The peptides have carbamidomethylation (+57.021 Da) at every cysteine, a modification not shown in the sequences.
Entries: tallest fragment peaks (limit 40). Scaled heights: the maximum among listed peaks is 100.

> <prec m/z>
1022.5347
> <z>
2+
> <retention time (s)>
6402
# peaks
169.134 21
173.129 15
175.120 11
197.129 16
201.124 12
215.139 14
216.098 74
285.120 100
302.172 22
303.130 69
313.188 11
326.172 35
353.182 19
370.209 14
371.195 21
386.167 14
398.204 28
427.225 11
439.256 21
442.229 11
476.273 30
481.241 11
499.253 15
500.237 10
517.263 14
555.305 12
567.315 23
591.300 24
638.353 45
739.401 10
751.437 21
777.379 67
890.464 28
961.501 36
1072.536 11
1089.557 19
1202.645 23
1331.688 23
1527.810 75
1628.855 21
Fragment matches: 285.120 b3-H2O, 1527.810 y13, 216.098 b2, 303.130 b3, 777.379 y6, 638.353 internal-PVELQA, 961.501 y8, 326.172 internal-PVE, 476.273 y4, 890.464 y7, 398.204 b4-H2O, 591.300 y5, 567.315 internal-PVELQ, 1331.688 y11, 1202.645 y10, 302.172 internal-SIT, 371.195 internal-ELQ, 169.134 internal-PV-CO, 1628.855 y14, 439.256 internal-PVEL, 353.182 internal-ELQ-H2O, 1089.557 y9, 197.129 internal-PV, 173.129 internal-SI-CO, 499.253 b5-H2O, 215.139 internal-IT, 517.263 b5, 201.124 internal-SI, 442.229 internal-ELQA, 1072.536 y9-NH3, 313.188 internal-LQA, 500.237 b5-NH3
Possible sequences:
  TNSITPVELQAIWDSLEK (99%)
Molecular formula: C91H146N22O31 | Calculated monoisotopic mass: 2043.0524 Da | Error: +1.2 ppm | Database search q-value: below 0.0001 | Order taken from the database: T1-N2, P6-V7, S15-K18

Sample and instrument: The sample was prepared from Moorella thermoacetica ATCC 39073. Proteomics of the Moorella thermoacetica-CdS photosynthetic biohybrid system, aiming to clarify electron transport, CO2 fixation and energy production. Experimental condition: strain: ATCC 39073. Protease for the digest: trypsin. The mass spectrometer used was Orbitrap Fusion Lumos, with HCD as the fragmentation method.